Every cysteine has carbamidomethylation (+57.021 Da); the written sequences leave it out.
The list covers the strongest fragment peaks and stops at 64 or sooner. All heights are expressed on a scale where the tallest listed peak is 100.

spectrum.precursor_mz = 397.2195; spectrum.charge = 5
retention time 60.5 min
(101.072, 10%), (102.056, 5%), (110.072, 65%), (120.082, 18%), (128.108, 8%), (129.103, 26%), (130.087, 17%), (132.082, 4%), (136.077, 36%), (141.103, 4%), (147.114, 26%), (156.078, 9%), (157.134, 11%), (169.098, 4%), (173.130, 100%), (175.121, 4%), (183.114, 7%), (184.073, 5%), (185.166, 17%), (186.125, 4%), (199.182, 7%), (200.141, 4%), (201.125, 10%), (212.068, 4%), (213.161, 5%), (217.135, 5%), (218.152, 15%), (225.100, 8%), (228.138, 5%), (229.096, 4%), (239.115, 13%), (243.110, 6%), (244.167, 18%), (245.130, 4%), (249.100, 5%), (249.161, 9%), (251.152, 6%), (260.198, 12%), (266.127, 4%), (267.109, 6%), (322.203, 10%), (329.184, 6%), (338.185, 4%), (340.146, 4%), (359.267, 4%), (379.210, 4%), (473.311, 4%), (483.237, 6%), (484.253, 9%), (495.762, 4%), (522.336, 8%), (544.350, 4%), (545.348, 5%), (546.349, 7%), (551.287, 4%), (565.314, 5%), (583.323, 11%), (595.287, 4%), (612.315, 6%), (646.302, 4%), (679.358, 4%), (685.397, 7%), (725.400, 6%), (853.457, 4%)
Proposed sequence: SLLNNSHLLHQIQHEAK
Est. probability: 0.99
Molecular formula: C86H140N28O26
Precursor error: +5.9 ppm
Matched peaks:
| m/z | ion |
|---|---|
| 101.072 | imm. Q |
| 102.056 | imm. E |
| 110.072 | imm. H |
| 129.103 | y1-H2O |
| 130.087 | y1-NH3 |
| 147.114 | y1 |
| 173.130 | a2 |
| 183.114 | b2-H2O |
| 200.141 | y2-H2O |
| 201.125 | b2 |
| 218.152 | y2 |
| 225.100 | int SH |
| 229.096 | int NN |
| 239.115 | int HE-CO |
| 249.100 | int HE-H2O |
| 251.152 | int HL |
| 266.127 | int HQ |
| 267.109 | int HE |
| 329.184 | y3-H2O |
| 338.185 | int SHL |
| 379.210 | int LHQ |
| 484.253 | y4 |
| 495.762 | y8++ |
| 565.314 | b10++ |
| 595.287 | y5-NH3 |
| 612.315 | y5 |
| 725.400 | y6 |
| 853.457 | y7 |

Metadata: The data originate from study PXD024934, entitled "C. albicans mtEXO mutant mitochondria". Biological source: Candida albicans. Proteins were subjected to digestion with trypsin. Instrument = LTQ Orbitrap Elite; fragmentation = HCD.